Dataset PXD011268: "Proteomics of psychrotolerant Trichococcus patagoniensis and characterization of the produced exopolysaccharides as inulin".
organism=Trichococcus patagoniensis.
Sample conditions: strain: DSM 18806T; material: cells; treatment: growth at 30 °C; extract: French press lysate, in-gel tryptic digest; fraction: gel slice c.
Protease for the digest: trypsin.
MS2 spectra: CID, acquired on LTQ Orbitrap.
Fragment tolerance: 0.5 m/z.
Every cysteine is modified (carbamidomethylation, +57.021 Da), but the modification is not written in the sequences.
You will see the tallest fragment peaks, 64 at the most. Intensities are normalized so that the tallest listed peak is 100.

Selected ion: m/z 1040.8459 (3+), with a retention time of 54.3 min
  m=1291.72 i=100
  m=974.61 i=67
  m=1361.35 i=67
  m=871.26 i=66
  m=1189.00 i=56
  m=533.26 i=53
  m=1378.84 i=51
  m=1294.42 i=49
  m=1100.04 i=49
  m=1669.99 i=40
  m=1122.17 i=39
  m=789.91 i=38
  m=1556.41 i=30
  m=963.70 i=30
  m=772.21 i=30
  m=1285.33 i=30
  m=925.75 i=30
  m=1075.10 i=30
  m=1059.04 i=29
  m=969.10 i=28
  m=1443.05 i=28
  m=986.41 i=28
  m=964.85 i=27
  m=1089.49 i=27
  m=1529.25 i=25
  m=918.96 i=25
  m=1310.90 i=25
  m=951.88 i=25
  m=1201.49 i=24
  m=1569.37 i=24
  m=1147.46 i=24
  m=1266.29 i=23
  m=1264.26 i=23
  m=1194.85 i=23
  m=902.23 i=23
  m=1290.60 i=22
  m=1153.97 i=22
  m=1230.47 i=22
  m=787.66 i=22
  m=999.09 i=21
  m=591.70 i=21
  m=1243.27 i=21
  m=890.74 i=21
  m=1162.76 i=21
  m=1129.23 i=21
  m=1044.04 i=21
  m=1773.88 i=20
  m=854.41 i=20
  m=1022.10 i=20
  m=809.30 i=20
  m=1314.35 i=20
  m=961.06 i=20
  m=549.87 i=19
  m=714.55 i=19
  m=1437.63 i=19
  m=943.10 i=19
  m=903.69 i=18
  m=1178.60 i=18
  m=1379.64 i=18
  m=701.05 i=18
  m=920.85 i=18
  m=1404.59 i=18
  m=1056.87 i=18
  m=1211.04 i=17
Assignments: 533.26: y5 | 701.05: b7 | 772.21: b8 | 871.26: b9 | 963.70: b19^2 | 986.41: b10 | 1056.87: b21^2 | 1100.04: b22^2 | 1122.17: y11 | 1264.26: y13 | 1294.42: b26^2 | 1378.84: b28^2 | 1556.41: b15
Assignment: GNEVTAEAVDNDDLLISVAANSGSLMGLSEK as its M+1 isotope (0.45); GNEVTAEAVDNDDLLISVAAN[Deamidated]SGSLMGLSEK (0.30); GNEVTAEAVDN[Deamidated]DDLLISVAANSGSLMGLSEK (0.10)
Observed mass: 3119.516 Da (M+1 peak)